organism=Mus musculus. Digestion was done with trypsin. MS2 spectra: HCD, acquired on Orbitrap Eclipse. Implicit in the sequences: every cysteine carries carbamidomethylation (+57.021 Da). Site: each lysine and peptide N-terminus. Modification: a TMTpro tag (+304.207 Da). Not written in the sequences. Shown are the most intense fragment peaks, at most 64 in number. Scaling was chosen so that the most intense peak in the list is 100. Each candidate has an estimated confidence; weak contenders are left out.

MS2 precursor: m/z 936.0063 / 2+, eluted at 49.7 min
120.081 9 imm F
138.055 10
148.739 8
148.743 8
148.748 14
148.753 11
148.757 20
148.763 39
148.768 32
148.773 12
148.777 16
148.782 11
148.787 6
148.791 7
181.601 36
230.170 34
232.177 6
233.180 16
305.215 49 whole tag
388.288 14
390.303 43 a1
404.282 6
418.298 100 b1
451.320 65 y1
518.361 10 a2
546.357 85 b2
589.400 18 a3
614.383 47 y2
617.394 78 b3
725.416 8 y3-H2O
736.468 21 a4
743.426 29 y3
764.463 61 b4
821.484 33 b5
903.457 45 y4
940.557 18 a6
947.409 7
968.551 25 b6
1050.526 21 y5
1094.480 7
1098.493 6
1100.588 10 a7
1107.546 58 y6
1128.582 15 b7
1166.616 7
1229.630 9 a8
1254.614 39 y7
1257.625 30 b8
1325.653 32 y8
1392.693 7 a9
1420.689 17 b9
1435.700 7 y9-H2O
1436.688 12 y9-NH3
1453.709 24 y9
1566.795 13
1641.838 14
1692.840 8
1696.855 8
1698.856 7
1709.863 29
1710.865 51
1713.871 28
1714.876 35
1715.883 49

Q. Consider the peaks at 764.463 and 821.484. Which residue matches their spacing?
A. The spacing comes out at 57.021. That corresponds to glycine (G), residue mass 57.021.

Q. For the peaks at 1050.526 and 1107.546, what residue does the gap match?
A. Gap of 57.020 observed, consistent with residue mass 57.021 for glycine (G).

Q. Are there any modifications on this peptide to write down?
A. No modifications to list.

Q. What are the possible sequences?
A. LQAFGFCEYK
Probability: 99%